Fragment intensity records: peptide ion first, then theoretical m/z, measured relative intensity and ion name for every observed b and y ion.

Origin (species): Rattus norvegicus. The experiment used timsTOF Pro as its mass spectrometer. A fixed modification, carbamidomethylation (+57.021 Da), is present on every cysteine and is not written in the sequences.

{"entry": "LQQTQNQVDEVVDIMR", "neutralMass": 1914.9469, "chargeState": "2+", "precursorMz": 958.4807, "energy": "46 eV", "ions": {"242.150": [47, "b2"], "306.159": [34, "y2"], "370.208": [23, "b3"], "419.243": [27, "y3"], "471.256": [27, "b4"], "534.270": [66, "y4"], "599.315": [29, "b5"], "633.339": [12, "y5"], "713.358": [15, "b6"], "732.407": [20, "y6"], "841.416": [36, "b7"], "861.450": [9, "y7"], "940.485": [16, "b8"], "976.477": [100, "y8"], "1055.512": [27, "b9"], "1075.545": [56, "y9"], "1184.554": [17, "b10"], "1203.604": [10, "y10"], "1283.623": [17, "b11"], "1317.647": [19, "y11"], "1382.691": [7, "b12"], "1445.705": [27, "y12"], "1546.753": [18, "y13"], "1674.812": [13, "y14"]}}

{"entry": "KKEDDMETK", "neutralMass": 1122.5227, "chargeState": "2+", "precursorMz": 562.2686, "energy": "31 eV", "ions": {"248.160": [52, "y2"], "257.197": [100, "b2"], "508.244": [37, "y4"], "616.294": [47, "b5"], "623.271": [42, "y5"], "738.297": [56, "y6"], "867.340": [84, "y7"], "876.377": [52, "b7"], "977.424": [16, "b8"], "995.435": [66, "y8"]}}

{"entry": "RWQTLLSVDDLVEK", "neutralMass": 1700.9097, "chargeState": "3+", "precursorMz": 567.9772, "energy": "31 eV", "ions": {"343.188": [36, "b2"], "375.224": [14, "y3"], "443.251": [17, "b7^2+"], "471.246": [28, "b3"], "488.308": [25, "y4"], "572.294": [100, "b4"], "603.335": [22, "y5"], "685.378": [85, "b5"], "718.362": [48, "y6"], "798.462": [41, "b6"], "817.430": [47, "y7"], "885.494": [54, "b7"], "904.462": [40, "y8"], "1017.546": [82, "y9"]}}

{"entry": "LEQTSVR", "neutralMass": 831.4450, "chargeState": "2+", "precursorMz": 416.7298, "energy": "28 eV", "ions": {"243.134": [12, "b2"], "371.193": [5, "b3"], "462.267": [41, "y4"], "472.240": [13, "b4"], "590.326": [100, "y5"], "658.341": [10, "b6"], "719.368": [94, "y6"]}}

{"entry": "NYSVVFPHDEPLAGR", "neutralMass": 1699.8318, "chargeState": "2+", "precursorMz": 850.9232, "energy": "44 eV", "ions": {"278.114": [33, "b2"], "303.178": [40, "y3"], "365.146": [50, "b3"], "464.214": [40, "b4"], "513.314": [35, "y5"], "563.282": [70, "b5"], "642.357": [39, "y6"], "710.351": [38, "b6"], "757.384": [10, "y7"], "894.443": [36, "y8"], "944.462": [23, "b8"], "991.496": [100, "y9"], "1059.489": [17, "b9"], "1138.564": [33, "y10"], "1188.532": [22, "b10"], "1237.632": [20, "y11"], "1336.701": [33, "y12"]}}

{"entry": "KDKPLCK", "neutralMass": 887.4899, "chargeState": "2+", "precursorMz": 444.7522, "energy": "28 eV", "ions": {"307.143": [40, "y2"], "372.224": [43, "b3"], "420.228": [71, "y3"], "517.280": [54, "y4"], "582.361": [43, "b5"], "645.375": [51, "y5"], "742.392": [26, "b6"], "760.402": [100, "y6"]}}